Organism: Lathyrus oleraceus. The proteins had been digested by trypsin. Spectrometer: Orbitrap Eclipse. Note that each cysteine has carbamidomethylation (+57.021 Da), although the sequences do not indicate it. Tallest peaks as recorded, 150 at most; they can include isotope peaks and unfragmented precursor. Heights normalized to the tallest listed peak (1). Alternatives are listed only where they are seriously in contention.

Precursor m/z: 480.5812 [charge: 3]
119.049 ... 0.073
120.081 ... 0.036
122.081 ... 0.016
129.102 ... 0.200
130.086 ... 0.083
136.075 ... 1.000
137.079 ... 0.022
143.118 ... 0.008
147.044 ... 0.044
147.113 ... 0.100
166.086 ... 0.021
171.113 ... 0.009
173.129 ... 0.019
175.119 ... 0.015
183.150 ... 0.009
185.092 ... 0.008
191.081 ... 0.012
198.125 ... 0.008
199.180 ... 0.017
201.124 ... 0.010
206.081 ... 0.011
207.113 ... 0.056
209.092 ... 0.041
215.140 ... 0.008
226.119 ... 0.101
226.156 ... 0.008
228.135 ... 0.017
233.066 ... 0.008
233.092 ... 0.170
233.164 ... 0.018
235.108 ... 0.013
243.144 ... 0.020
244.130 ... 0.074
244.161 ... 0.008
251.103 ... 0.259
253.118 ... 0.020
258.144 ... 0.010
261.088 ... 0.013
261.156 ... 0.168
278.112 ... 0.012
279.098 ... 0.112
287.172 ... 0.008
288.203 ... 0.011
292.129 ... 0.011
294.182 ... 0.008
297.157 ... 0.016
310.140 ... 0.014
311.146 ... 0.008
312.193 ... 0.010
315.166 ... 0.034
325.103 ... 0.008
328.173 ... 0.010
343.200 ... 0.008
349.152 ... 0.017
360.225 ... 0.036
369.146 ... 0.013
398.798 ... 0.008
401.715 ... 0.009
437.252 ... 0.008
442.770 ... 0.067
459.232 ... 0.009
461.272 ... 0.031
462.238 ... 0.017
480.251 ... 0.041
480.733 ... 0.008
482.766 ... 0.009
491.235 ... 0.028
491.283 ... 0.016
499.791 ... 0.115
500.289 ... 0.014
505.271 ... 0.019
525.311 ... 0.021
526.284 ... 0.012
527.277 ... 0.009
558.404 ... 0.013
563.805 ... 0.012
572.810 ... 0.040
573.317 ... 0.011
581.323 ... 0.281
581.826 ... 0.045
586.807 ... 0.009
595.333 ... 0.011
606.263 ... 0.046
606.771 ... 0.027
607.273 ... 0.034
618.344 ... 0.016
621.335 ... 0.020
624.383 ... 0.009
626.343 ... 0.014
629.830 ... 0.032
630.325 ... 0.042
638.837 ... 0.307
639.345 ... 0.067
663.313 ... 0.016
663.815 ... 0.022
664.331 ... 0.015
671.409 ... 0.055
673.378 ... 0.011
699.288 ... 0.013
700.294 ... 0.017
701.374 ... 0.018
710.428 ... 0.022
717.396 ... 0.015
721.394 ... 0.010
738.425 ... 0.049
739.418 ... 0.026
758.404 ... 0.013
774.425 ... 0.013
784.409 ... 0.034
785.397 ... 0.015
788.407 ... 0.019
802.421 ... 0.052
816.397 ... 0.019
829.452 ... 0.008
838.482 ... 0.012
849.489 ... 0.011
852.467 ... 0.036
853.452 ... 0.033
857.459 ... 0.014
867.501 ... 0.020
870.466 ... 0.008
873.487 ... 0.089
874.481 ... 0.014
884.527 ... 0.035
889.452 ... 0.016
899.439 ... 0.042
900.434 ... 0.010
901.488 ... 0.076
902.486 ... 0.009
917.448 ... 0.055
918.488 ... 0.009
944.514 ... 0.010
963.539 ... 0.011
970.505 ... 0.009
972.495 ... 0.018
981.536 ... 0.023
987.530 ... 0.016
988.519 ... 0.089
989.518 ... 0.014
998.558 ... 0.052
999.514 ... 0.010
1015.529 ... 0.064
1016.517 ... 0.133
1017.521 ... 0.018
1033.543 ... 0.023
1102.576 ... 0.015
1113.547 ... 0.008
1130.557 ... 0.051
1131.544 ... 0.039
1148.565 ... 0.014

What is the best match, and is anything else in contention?
YDYNGRPLTVNK - confident

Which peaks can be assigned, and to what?
129.102 is y1-H2O, 130.086 is y1-NH3, 136.075 is Y immonium, 137.079 is Y immonium M+1, 147.113 is y1, 173.129 is int(TV-CO), 201.124 is int(TV), 215.140 is int(LT), 243.144 is y2-H2O, 244.130 is y2-NH3, 251.103 is a2, 261.088 is b2-H2O, 261.156 is y2, 278.112 is int(YN), 279.098 is b2, 294.182 is int(PLT-H2O), 297.157 is int(TVN-H2O), 312.193 is int(PLT), 315.166 is int(TVN), 328.173 is int(NGR), 343.200 is y3-NH3, 360.225 is y3, 442.770 is y8++, 461.272 is y4, 491.235 is int(YNGR), 491.283 is y9-NH3++, 499.791 is y9++, 500.289 is y9++ M+1, 572.810 is y10-NH3++, 573.317 is y10-NH3++ M+1, 581.323 is y10++, 581.826 is y10++ M+1, 629.830 is y11-H2O++, 630.325 is y11-NH3++, 638.837 is y11++, 671.409 is y6, 867.501 is y8-NH3, 884.527 is y8

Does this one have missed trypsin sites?
No missed sites.

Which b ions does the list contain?
b2.

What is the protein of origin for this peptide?
31 kDa ribonucleoprotein (KIW84_011798, A0A9D5BFW5, Pisum sativum), residues 329 to 340; the same sequence is also encoded elsewhere (other genes: 2).

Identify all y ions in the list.
y1, y2, y3, y4, y6, y8, y9, y10 and y11.